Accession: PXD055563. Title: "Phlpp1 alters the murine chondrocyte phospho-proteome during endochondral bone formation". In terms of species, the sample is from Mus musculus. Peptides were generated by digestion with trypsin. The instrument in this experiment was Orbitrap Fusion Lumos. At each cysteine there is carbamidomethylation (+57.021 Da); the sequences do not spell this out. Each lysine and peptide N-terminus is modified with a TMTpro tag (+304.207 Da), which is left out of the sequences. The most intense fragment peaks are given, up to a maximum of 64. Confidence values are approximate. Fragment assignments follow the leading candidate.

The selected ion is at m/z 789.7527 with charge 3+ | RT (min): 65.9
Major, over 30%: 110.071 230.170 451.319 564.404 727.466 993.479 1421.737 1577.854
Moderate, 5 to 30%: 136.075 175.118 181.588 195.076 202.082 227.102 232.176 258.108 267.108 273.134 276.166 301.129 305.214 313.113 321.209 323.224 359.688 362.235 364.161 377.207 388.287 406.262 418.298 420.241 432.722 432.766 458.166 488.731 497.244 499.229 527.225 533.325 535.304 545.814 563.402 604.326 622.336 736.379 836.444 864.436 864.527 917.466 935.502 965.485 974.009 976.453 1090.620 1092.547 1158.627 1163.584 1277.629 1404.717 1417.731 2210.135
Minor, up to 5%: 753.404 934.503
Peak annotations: 451.319 -> y1, 564.404 -> y2, 727.466 -> y3, 864.527 -> y4, 432.766 -> y4 2+, 1090.620 -> y6, 545.814 -> y6 2+, 406.262 -> b1, 535.304 -> b2, 622.336 -> b3, 736.379 -> b4, 864.436 -> b5, 993.479 -> b6, 1092.547 -> b7, 1163.584 -> b8, 1277.629 -> b9, 604.326 -> b3-H2O, 976.453 -> b6-NH3, 836.444 -> a5, 965.485 -> a6, 202.082 -> int SN, 227.102 -> int PE, 258.108 -> int QE, 267.108 -> int EH, 273.134 -> int HY-CO, 301.129 -> int HY, 364.161 -> int PEH, 527.225 -> int PEHY, 110.071 -> Imm-H, 136.075 -> Imm-Y, 305.214 -> whole tag
Rank 1: TESNQEVANPEHYIK (very strong, 99%)
Modified residues: only the fixed ones | Precursor mass error: -0.0 ppm | Share of listed intensity explained: 58% | Backbone bonds with an ion: 13 of 14 | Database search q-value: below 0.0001 | Taxon: Mus musculus | Residues whose order the peaks leave open: P10-E11